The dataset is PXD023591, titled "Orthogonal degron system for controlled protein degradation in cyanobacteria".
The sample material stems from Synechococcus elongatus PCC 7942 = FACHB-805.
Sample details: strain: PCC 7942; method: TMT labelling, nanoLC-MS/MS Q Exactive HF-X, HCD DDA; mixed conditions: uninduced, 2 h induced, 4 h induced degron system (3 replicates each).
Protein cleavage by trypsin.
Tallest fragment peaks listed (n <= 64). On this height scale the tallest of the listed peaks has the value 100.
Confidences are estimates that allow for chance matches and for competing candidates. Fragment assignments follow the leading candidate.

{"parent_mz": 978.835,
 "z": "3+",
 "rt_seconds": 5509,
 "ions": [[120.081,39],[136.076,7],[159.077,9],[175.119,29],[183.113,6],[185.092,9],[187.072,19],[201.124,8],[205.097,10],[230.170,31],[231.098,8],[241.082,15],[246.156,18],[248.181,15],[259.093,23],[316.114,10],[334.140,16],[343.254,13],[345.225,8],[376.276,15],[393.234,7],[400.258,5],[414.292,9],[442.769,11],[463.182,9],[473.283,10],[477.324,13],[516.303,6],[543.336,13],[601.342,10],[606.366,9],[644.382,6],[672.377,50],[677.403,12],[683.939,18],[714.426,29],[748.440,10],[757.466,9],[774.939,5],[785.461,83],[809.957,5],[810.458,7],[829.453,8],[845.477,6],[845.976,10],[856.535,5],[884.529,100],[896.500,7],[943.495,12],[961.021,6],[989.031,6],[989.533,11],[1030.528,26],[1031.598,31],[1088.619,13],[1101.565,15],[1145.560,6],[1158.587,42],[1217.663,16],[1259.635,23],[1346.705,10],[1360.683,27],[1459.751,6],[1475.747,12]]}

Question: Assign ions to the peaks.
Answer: y1 +R = 175.12, y2 +A = 246.16, y3 +V = 345.23, y4 +Q = 473.28, y5 +Q = 601.34, y6 +L = 714.43, y7 +D = 829.45, y8 +N = 943.50, y9 +S = 1030.53, y10 +A = 1101.57, y11 +G = 1158.59, y12 +T = 1259.64, y13 +T = 1360.68, y14 +V = 1459.75, b1 +[+229.1629]-L = 343.25, b2 +A = 414.29, b3 +E = 543.34, b4 +E = 672.38, b5 +I = 785.46, b6 +V = 884.53, b7 +F = 1031.60, b8 +G = 1088.62, b9 +E = 1217.66, b10 +E = 1346.71, b11 +E = 1475.75, a4 = 644.38, a5 = 757.47, a6 = 856.54, internal-TG = 159.08, internal-VT-H2O = 183.11, internal-GE = 187.07, internal-VT = 201.12, internal-FG = 205.10, internal-EE-CO = 231.10, internal-EE-H2O = 241.08, internal-EE = 259.09, internal-GEE = 316.11, internal-FGE = 334.14, internal-FGEE = 463.18, immonium F = 120.08, whole tag = 230.17

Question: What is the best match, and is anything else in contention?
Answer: [+229.1629]-LAEEIVFGEEEVTTGASNDLQQVAR
Estimated confidence: 99%

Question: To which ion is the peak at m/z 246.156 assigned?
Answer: The annotation at m/z 246.156 is y2, which stands for the last 2 residues (AR), charge 1+.

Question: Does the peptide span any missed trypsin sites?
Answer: No.